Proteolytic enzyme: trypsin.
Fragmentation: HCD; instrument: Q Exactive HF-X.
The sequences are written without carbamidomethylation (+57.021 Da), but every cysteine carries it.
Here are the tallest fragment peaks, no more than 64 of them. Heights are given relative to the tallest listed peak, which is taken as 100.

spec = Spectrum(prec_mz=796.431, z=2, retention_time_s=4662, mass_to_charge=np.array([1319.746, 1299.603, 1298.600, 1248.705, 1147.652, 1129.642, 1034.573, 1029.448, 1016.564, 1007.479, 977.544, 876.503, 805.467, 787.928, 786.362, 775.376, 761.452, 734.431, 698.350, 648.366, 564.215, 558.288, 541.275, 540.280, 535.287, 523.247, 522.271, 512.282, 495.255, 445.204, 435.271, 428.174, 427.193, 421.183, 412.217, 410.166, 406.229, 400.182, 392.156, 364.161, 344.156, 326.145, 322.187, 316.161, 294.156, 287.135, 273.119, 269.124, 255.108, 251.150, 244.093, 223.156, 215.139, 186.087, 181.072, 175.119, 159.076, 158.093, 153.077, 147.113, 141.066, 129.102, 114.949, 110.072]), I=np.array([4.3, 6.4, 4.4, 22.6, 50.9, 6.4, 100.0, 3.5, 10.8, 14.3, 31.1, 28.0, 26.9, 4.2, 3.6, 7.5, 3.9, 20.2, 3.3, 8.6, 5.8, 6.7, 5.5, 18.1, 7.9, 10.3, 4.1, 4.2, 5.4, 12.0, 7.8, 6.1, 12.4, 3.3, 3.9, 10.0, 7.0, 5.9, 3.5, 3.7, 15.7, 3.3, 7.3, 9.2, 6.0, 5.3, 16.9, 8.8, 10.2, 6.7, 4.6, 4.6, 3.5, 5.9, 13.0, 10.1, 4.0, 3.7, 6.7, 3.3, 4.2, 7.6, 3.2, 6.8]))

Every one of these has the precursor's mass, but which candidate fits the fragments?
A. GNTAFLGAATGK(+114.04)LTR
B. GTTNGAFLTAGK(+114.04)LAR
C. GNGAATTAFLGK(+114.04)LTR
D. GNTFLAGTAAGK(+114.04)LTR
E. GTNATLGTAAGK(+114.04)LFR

Candidate E: GTNATLGTAAGK(+114.04)LFR. Ion matches (b and y): 5 for A, 2 for B, 1 for C, 3 for D and 16 for E.

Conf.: 99%
Labelled peaks:
141.066: b2-H2O
158.093: y1-NH3
159.076: b2
175.119: y1
186.087: internal NA
215.139: internal TL
255.108: b3-H2O
269.124: internal TNA-H2O
273.119: b3
287.135: internal TNA
316.161: a4
322.187: y2
326.145: b4-H2O
344.156: b4
427.193: b5-H2O
428.174: b5-NH3
435.271: y3
445.204: b5
540.280: b6-H2O
558.288: b6
698.350: b8-H2O
734.431: y5
805.467: y6
876.503: y7
977.544: y8
1016.564: y9-H2O
1034.573: y9
1129.642: y10-H2O
1147.652: y10
1248.705: y11
1319.746: y12